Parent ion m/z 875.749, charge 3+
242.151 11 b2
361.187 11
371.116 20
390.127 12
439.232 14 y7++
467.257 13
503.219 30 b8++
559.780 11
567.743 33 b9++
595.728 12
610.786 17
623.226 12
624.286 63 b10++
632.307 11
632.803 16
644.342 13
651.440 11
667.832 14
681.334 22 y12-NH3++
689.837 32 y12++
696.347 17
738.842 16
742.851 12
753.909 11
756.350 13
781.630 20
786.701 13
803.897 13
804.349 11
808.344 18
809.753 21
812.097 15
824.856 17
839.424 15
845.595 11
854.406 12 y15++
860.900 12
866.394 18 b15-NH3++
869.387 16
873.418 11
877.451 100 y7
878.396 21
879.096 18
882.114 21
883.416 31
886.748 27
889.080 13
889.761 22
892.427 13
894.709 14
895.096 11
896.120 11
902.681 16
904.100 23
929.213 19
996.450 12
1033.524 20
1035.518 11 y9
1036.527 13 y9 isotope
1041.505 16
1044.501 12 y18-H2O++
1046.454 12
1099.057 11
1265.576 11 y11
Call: LQDYNHFSEIIN[Deamidated]DGTPIVMFDR (0.70)
Observed mass: 2624.225 Da

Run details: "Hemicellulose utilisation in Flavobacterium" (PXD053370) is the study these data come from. Sample source (organism): Flavobacterium sp. F52. Experimental condition: strain: DSM2064 (UW101); material: whole cells; medium: minimal A medium with xyloglucan. The proteins underwent trypsin digestion. Spectra from Orbitrap Fusion.